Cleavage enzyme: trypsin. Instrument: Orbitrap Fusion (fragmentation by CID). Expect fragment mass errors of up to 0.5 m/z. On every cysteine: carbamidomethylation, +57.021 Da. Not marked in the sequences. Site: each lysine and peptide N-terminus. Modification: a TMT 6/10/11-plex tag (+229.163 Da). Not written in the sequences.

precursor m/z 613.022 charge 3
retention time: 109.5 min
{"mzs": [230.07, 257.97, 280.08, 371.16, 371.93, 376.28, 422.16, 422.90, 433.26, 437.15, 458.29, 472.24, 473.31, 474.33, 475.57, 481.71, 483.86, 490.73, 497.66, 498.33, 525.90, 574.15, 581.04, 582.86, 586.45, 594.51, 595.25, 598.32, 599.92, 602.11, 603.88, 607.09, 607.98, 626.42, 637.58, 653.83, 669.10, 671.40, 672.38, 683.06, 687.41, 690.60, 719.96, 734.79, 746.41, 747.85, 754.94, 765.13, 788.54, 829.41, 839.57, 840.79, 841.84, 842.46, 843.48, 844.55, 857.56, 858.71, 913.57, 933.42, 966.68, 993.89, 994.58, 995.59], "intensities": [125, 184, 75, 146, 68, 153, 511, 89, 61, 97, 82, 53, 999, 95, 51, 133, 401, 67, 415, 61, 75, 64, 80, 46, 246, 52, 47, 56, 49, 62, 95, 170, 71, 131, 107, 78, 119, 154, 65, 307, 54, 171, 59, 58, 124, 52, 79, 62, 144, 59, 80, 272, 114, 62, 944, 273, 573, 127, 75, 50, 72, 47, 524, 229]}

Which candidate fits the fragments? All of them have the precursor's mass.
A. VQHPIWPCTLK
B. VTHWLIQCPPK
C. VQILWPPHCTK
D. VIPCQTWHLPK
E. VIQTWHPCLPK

The answer is E, VIQTWHPCLPK. Matching the b and y ions to the spectrum gives 5 for A, 7 for B, 6 for C, 6 for D and 14 for E.

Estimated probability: 99%
Fragment matches: y1 376.28; y5^2 422.16; y2 473.31; y2 13C 474.33; y6^2 490.73; b6^2 497.66; y3 586.45; parent-18^3 607.09; b8^2 626.42; b4 671.40; b4 13C 672.38; b9^2 683.06; y4 746.41; y10^2 754.94; y5 843.48; y5 13C 844.55; b5 857.56; b5 13C 858.71; b6 994.58; b6 13C 995.59